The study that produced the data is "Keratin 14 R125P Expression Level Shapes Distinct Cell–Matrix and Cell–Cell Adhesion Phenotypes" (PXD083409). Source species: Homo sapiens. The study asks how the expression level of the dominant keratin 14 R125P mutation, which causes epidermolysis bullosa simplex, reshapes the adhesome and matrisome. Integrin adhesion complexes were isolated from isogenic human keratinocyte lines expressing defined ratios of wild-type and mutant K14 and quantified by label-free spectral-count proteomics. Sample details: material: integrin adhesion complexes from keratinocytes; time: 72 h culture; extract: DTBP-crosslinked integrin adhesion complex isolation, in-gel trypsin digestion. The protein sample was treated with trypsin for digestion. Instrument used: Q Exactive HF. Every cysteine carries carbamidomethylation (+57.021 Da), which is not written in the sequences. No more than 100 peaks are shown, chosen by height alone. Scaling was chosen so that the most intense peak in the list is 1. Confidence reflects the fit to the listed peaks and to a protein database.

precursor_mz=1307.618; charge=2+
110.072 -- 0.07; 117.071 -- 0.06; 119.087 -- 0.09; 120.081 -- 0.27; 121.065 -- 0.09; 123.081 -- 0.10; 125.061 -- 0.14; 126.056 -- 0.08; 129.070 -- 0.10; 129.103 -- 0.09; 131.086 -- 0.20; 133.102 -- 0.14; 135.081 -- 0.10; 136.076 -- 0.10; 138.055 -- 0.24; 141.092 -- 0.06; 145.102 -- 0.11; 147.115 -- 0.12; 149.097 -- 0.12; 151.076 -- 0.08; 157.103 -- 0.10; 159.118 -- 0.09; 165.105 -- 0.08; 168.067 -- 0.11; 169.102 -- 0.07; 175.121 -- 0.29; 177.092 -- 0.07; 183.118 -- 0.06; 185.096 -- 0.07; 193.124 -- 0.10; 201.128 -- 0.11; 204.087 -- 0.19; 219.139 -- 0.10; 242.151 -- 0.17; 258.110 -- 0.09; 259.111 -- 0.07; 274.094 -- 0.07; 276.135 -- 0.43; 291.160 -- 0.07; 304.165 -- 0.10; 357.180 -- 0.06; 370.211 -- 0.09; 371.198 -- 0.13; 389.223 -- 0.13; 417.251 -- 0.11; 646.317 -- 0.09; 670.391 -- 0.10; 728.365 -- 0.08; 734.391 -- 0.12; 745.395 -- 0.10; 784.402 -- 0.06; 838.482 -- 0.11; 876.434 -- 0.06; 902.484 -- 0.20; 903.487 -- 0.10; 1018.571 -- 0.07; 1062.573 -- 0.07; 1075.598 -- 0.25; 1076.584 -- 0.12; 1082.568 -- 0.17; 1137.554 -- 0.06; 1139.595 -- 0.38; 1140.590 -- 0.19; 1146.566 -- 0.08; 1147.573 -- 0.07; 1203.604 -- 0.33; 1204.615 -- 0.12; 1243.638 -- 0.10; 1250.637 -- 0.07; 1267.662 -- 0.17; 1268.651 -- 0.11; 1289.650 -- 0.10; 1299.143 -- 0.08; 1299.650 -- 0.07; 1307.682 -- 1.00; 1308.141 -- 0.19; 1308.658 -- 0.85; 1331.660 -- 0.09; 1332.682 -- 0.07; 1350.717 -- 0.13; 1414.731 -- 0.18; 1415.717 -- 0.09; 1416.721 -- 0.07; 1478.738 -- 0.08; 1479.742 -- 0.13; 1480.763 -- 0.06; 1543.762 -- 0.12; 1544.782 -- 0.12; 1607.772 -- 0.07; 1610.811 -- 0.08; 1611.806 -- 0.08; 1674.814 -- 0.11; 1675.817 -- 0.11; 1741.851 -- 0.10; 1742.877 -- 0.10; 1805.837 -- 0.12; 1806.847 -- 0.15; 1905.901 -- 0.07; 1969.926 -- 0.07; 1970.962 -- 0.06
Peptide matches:
1. FQLQEVMMEFQGPM[+15.9949]PAGM[+15.9949]LIER | 99%
Molecular formula: C114H180N28O34S4
Monoisotopic mass: 2613.2100 Da
Matched intensity: 36%
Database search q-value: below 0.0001
Stretches of unproven order: F1-Q2, Q4-E5, P13-M14, P15-A16, G17-L19
Peaks accounted for:
120.081 → immonium F
175.121 → y1
276.135 → b2
304.165 → y2
357.180 → int(QEV)
370.211 → int(QLQ)
371.198 → int(LQE)
389.223 → b3
417.251 → y3
646.317 → b5
670.391 → y6-CH4SO
728.365 → b6-NH3
734.391 → y6
745.395 → b6
838.482 → y8-CH4SO
876.434 → b7
902.484 → y8
903.487 → y8 isotope
1139.595 → y11-CH4SO
1140.590 → y11-CH4SO isotope
1146.566 → y10
1147.573 → y10 isotope
1203.604 → y11
1204.615 → y11 isotope
1267.662 → y12-CH4SO
1331.660 → y12
1414.731 → y13-CH4SO
1478.738 → y13
1479.742 → y13 isotope
1543.762 → y14-CH4SO
1607.772 → y14
1674.814 → y15-CH4SO
1675.817 → y15-CH4SO isotope